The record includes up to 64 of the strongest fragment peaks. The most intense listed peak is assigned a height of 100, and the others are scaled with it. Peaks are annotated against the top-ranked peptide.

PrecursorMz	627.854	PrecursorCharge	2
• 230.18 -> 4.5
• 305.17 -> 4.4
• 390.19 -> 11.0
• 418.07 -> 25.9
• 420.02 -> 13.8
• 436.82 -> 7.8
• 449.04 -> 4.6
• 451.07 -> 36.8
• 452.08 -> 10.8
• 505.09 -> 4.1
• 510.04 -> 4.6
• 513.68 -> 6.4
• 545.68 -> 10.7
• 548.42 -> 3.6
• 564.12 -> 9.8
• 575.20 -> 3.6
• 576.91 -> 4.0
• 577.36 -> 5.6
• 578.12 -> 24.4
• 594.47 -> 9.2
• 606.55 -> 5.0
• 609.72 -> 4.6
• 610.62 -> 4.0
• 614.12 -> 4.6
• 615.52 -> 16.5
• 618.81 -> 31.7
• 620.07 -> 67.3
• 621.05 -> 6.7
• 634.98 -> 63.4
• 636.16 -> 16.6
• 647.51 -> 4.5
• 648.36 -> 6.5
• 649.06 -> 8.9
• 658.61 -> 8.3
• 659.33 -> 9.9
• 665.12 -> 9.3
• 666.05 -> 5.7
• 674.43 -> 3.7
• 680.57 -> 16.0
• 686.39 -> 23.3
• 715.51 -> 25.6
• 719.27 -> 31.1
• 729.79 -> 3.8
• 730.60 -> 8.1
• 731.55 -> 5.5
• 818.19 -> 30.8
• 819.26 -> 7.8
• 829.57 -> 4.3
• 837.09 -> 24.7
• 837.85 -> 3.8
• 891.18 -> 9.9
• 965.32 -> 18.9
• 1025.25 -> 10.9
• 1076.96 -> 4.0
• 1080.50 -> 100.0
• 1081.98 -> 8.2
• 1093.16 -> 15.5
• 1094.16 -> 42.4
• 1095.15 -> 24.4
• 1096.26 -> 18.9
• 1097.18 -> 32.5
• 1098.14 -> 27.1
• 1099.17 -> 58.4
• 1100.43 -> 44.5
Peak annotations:
y3 +FDR	436.82
y5 +VV	634.98
y7 +SD	837.09
b1 +(tmtpro)-I	418.07
b2 +S	505.09
b3 +D	620.07
b4 +V	719.27
b5 +V	818.19
b6 +F	965.32
b7 +D	1080.50
y3-17	420.02
a1	390.19
prec-18^2+	618.81
b3 isotope	621.05
y5 isotope	636.16
What it could be:
1. (tmtpro)-ISDVVFDR | very strong
Mods: a TMTpro tag on the N-terminus | Formula: C50[13C]7H92N12[15N]2O17 | Matched intensity: 42% | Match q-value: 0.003 | Specificity: one end was not made by the enzyme

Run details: The sample is from Bacillus phage SPO1. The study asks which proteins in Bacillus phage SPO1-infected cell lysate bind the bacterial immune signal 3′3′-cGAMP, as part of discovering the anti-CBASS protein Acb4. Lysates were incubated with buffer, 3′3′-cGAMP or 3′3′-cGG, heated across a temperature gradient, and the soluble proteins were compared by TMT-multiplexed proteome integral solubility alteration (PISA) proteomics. Conditions of this sample: material: phage-infected cell lysate; extract: soluble protein after heat treatment (PISA); multiplexed conditions: buffer control, 3′3′-cGAMP 200 µM, 3′3′-cGG 200 µM; heat gradient 48–58 °C. The protease here was trypsin. Tandem mass spectra were obtained on Orbitrap Eclipse by means of CID fragmentation. Fragment m/z values are accurate only to about 0.5.